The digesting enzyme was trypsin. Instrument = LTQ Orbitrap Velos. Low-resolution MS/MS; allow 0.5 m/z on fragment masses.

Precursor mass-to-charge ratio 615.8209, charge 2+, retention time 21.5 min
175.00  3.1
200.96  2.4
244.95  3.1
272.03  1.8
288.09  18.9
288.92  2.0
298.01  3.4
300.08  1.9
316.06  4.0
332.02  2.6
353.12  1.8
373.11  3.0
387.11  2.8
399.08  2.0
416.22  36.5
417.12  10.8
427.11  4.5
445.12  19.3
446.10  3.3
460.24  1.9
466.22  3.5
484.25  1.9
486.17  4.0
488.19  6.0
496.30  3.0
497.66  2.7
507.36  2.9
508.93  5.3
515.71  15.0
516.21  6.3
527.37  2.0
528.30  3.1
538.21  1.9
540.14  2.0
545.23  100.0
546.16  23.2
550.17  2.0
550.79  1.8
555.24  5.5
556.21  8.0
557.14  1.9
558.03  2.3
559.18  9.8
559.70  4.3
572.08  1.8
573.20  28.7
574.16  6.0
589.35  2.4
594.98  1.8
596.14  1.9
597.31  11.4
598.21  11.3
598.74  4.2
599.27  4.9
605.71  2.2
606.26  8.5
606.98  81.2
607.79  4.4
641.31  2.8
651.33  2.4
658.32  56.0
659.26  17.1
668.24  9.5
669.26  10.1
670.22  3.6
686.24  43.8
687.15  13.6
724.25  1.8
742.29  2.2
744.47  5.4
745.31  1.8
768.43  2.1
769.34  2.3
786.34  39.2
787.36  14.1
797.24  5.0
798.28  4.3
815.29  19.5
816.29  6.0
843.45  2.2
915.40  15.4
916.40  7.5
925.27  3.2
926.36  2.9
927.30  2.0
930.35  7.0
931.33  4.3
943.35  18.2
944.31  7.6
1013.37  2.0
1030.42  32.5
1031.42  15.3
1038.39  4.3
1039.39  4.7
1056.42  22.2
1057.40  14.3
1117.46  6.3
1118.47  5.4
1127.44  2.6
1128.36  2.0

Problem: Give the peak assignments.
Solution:
y1+ +R	175.00
y3+ +QL	416.22
y4+ +E	545.23
y5+ +I	658.32
y6+ +Q	786.34
y7+ +E	915.40
y8+ +D	1030.42
y8++	515.71
y9+ +S	1117.46
y9++	559.18
b2+ +LS	200.96
b3+ +D	316.06
b4+ +E	445.12
b5+ +Q	573.20
b6+ +I	686.24
b7+ +E	815.29
b8+ +Q	943.35
b9+ +L	1056.42
y5-NH3+	641.31
y6-H2O+	768.43
y6-NH3+	769.34
y8-NH3+	1013.37
b3-H2O+	298.01
b4-H2O+	427.11
b5-H2O+	555.24
b5-NH3+	556.21
b6-H2O+	668.24
b6-NH3+	669.26
b7-H2O+	797.24
b8-H2O+	925.27
b9-H2O+	1038.39
b9-NH3+	1039.39
y2+ or a3+	288.09
precursor-H2O++	606.98
b4+ isotope	446.10
y4+ isotope	546.16
b5-NH3+ isotope	557.14
b5+ isotope	574.16
y5+ isotope	659.26
b6-NH3+ isotope	670.22
b6+ isotope	687.15
y6+ isotope	787.36
b7+ isotope	816.29
y7+ isotope	916.40
b8+ isotope	944.31
y8+ isotope	1031.42
b9+ isotope	1057.40
y9+ isotope	1118.47

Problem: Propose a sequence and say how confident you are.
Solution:
#1 LSDEQIEQLR: near certain, 99%

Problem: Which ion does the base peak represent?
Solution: Identity of m/z 545.23: y4+ - the last 4 residues (EQLR), charge 1+.

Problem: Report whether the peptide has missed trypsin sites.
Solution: Zero.